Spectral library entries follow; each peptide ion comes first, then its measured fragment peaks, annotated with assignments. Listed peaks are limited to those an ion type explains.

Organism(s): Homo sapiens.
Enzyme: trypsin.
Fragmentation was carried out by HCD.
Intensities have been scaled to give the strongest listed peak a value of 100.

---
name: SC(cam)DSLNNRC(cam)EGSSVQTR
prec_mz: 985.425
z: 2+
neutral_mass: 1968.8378
peak_list:
  158.09: 5  # y1-NH3
  175.12: 17  # y1
  248.07: 6  # b2
  259.14: 3  # y2-NH3
  363.10: 12  # b3
  387.20: 5  # y3-NH3
  404.23: 10  # y3
  432.12: 4  # b4-H2O
  450.13: 5  # b4
  590.32: 4  # y5
  638.79: 3  # y11-NH3(2+)
  647.30: 45  # y11(2+)
  677.36: 4  # y6
  734.38: 26  # y7
  795.87: 13  # y14-NH3(2+)
  804.38: 100  # y14(2+)
  863.42: 3  # y8
  947.40: 4  # b8
  976.42: 15  # precursor-H2O(2+)
  976.92: 55  # precursor-NH3(2+)
  1023.46: 17  # y9
  1162.52: 4  # y10-NH3
  1236.47: 14  # b10
  1276.58: 5  # y11-NH3
  1390.61: 14  # y12-NH3
Estimated confidence: confident, 99%